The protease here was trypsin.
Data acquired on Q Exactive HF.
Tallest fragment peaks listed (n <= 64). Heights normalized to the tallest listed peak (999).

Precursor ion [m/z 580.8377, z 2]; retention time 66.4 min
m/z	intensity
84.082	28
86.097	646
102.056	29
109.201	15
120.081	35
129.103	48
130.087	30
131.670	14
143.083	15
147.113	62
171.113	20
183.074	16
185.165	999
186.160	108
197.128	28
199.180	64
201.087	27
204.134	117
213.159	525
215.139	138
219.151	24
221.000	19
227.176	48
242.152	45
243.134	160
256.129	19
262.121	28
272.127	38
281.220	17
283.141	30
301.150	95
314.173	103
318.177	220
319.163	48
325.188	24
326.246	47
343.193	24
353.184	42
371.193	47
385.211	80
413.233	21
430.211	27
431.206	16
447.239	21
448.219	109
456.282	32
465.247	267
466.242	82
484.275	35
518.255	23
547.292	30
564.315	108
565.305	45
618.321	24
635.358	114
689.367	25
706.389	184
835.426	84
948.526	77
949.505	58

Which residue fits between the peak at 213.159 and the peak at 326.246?
The difference is 113.087, which corresponds to leucine or isoleucine (L/I), residue mass 113.084.

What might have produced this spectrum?
  VILEAAVFNGK (prob. 99%)

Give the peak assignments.
84.082 (Imm-K-NH3), 86.097 (Imm-L/I), 102.056 (Imm-E), 120.081 (Imm-F), 129.103 (y1-H2O+), 130.087 (y1-NH3+), 143.083 (internal-AA), 147.113 (y1+), 171.113 (internal-AV), 185.165 (a2+), 199.180 (internal-IL-CO), 201.087 (internal-EA), 204.134 (y2+), 213.159 (b2+), 215.139 (internal-LE-CO), 227.176 (internal-IL), 242.152 (internal-AAV), 243.134 (internal-LE), 262.121 (internal-FN), 272.127 (internal-EAA), 301.150 (y3-NH3+), 314.173 (internal-LEA), 318.177 (y3+), 326.246 (b3+), 371.193 (internal-EAAV), 385.211 (internal-LEAA), 448.219 (y4-NH3+), 465.247 (y4+), 466.242 (y9-NH3++), 547.292 (y5-NH3+), 564.315 (y5+), 618.321 (y6-NH3+), 635.358 (y6+), 689.367 (y7-NH3+), 706.389 (y7+), 835.426 (y8+), 948.526 (y9+)

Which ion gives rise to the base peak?
The peak at m/z 185.165 belongs to a2+, i.e. the first 2 residues (VI), charge 1+, minus CO.

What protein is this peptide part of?
Phenylalanine--tRNA ligase beta subunit (pheT, Q97S34, Streptococcus pneumoniae), residues 337 to 347.

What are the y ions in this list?
y1, y2, y3, y4, y5, y6, y7, y8 and y9.

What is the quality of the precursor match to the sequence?
Theoretical m/z = 580.8373, thus error = +0.6 ppm.